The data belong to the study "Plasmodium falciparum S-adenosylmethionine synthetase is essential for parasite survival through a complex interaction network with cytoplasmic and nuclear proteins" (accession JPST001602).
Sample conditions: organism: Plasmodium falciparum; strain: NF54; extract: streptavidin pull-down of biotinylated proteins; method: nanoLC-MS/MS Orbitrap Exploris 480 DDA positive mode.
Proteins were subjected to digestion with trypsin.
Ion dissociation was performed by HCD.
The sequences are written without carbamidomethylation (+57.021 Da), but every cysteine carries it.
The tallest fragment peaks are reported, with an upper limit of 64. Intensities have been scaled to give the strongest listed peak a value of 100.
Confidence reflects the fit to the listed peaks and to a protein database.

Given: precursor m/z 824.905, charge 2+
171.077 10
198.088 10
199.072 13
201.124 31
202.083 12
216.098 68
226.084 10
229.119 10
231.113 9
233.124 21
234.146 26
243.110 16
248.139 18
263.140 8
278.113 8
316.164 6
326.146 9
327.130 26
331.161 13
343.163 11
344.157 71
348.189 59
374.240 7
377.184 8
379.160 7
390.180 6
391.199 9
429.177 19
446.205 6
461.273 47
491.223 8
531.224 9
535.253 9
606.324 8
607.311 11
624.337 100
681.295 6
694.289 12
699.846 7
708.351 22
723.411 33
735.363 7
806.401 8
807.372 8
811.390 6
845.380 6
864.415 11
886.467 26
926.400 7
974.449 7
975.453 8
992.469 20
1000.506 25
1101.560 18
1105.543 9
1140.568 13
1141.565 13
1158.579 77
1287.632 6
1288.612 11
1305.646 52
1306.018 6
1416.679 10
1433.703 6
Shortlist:
  TNQFGTNYVYLNSK | very high
Modifications: none
Elemental formula: C74H109N19O24
Backbone bonds with an ion: 11 of 13
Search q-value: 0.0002
Order taken from the database: T1-N2, S13-K14
Labelled peaks:
198.088 b2-H2O
199.072 b2-NH3
202.083 internal NS
216.098 b2
234.146 y2
243.110 internal NQ
263.140 internal YV
278.113 internal NY
316.164 a3
326.146 b3-H2O
327.130 b3-NH3
331.161 y3-NH3
344.157 b3
348.189 y3
377.184 internal NYV
379.160 internal TNY
390.180 internal NQF
391.199 internal YLN
461.273 y4
491.223 b4
531.224 b5-NH3
606.324 y5-H2O
607.311 y5-NH3
624.337 y5
708.351 y12-H2O++
723.411 y6
886.467 y7
926.400 b8
1000.506 y8
1101.560 y9
1140.568 y10-H2O
1141.565 y10-NH3
1158.579 y10
1287.632 y11-H2O
1288.612 y11-NH3
1305.646 y11
1416.679 y12-NH3
1433.703 y12